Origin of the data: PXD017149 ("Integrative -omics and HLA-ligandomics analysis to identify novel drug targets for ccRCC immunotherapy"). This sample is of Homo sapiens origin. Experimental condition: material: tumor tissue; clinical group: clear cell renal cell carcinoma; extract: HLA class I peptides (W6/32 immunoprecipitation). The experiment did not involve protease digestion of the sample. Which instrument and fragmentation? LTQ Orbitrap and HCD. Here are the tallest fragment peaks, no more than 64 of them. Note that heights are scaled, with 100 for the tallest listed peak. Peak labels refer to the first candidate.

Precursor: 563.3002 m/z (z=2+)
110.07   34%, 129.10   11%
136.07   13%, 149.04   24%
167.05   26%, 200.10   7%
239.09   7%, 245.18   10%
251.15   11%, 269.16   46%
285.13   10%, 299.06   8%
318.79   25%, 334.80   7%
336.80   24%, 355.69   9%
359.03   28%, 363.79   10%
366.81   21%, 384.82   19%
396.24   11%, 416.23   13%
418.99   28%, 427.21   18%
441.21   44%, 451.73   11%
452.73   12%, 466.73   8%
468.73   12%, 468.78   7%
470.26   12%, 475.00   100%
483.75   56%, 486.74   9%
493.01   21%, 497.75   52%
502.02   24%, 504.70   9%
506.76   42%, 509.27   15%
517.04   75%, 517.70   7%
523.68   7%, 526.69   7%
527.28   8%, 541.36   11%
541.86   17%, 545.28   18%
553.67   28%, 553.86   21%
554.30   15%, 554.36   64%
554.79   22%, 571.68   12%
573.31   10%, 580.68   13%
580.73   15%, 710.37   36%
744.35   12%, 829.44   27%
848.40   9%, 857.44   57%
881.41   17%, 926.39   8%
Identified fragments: 110.07 -> Imm-H | 136.07 -> Imm-Y | 251.15 -> y2-H2O | 269.16 -> y2 | 355.69 -> b6++ | 416.23 -> y3 | 497.75 -> b8++ | 554.30 -> prec-H2O++ | 554.79 -> prec-NH3++ | 573.31 -> b5 | 710.37 -> b6 | 829.44 -> a7 | 857.44 -> b7
Leading candidate: GRYPVHFHL (prob. 0.95)
Chemical formula: C54H76N16O11
Calculated monoisotopic mass: 1124.5879 Da
Error: -1.9 ppm
Backbone bonds with an ion: 4 of 8
Taxon: Homo sapiens
Residues the ladder does not order: G1-V5